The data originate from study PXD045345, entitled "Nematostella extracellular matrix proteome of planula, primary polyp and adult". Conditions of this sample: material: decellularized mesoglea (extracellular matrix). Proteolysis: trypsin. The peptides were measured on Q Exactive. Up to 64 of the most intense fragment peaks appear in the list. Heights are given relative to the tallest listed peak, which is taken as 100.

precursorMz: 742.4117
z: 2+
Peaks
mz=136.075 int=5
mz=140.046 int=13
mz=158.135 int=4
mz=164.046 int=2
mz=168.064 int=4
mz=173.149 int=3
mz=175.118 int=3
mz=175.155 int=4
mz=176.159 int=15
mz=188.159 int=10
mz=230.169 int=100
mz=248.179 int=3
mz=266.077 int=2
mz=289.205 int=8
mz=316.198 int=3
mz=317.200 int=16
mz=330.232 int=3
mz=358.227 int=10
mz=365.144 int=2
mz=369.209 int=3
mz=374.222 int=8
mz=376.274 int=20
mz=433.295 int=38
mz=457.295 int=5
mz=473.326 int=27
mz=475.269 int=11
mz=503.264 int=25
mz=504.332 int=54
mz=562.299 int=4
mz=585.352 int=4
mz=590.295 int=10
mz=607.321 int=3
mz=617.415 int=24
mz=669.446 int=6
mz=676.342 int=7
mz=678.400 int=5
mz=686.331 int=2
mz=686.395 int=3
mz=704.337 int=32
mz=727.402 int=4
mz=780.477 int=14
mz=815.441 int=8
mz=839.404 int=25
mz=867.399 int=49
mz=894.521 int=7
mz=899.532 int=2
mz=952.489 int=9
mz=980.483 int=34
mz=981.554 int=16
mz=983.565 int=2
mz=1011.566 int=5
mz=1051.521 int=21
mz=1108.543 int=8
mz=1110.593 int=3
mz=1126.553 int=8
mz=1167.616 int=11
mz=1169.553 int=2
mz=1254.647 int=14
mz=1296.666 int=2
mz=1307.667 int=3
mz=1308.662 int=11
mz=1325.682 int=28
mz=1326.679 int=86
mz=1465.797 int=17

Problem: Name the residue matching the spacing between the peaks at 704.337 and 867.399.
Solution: A residue mass of 163.063, that of tyrosine (Y), matches the observed gap of 163.062.

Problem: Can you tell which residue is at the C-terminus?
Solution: Lysine (K)

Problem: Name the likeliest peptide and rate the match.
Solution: (tmt)-SGESNYIAGK(tmt), probability 99%

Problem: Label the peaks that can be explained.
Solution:
* 136.075 = immonium Y
* 230.169 = intact tag
* 289.205 = a1
* 317.200 = b1
* 365.144 = internal SNY
* 374.222 = b2
* 376.274 = y1
* 433.295 = y2
* 475.269 = a3
* 503.264 = b3
* 504.332 = y3
* 562.299 = a4
* 590.295 = b4
* 617.415 = y4
* 676.342 = a5
* 686.331 = b5-H2O
* 704.337 = b5
* 780.477 = y5
* 839.404 = a6
* 867.399 = b6
* 894.521 = y6
* 952.489 = a7
* 980.483 = b7
* 981.554 = y7
* 1051.521 = b8
* 1108.543 = b9
* 1110.593 = y8
* 1167.616 = y9

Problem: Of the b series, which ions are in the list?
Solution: b1, b2, b3, b4, b5, b6, b7, b8 and b9.